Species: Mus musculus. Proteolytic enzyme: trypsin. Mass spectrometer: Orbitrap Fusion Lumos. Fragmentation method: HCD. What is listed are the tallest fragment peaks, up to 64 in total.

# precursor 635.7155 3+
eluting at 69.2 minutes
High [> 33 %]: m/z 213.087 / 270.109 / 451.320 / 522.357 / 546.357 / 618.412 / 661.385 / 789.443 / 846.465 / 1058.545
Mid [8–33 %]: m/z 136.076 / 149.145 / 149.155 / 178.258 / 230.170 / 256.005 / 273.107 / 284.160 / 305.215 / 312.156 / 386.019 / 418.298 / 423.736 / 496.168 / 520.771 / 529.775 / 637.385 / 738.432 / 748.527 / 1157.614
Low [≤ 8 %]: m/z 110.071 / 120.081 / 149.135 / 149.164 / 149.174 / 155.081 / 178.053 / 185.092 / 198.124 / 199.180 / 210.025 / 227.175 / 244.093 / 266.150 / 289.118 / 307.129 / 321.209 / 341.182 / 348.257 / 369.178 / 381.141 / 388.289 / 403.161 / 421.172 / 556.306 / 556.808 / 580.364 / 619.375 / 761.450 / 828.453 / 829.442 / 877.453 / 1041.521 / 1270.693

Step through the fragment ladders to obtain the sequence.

The precursor at m/z 635.7155, charge 3+, has a neutral mass of 1904.125 Da.

The y-ion series, read from the C-terminus, with a start of 19.018 (water plus a proton):
y1 451.320: +432.302 = K(+304.21)
y2 522.357: +71.037 = A
y4 748.527: +226.170 = a gap consistent with L/I + L/I
Step from the final y ion to the whole peptide (MH+): 1156.60 = a gap, not read here

Reading from the N-terminal end, the b series starts at a proton (1.007):
b1 418.298: +417.291 = L/I with the terminal +304.21
b2 546.357: +128.059 = Q
b3 661.385: +115.028 = D
b4 789.443: +128.058 = Q
b5 846.465: +57.022 = G
b7 1058.545: +212.080 = a gap that could be D + P
b8 1157.614: +99.069 = V
b9 1270.693: +113.079 = L/I
MH+ minus water minus the last b ion: 616.43 = a gap, not read here

From b 1270.693, y 522.357 and the neutral mass: 113.09 = L/I

What the steps support is (tmtpro)-LQDQG[gap 212.080]VLLAK(tmtpro); they leave the rest open. Each L may be isoleucine.

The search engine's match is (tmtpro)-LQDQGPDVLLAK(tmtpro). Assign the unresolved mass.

PD accounts for the 212.080 gap (calc. 212.080).
Peptide mass: 1904.123 Da (calculated).

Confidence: very high, 99%
Marked peaks:
155.081  internal GP
185.092  internal PD-CO
199.180  internal LL-CO
213.087  internal PD
227.175  internal LL
244.093  internal QD
270.109  internal GPD
305.215  cleaved tag
312.156  internal PDV
369.178  internal GPDV
418.298  b1
451.320  y1
522.357  y2
546.357  b2
618.412  y3-NH3
661.385  b3
748.527  y4
761.450  a4
789.443  b4
828.453  b5-H2O
829.442  b5-NH3
846.465  b5
1041.521  b7-NH3
1058.545  b7
1157.614  b8
1270.693  b9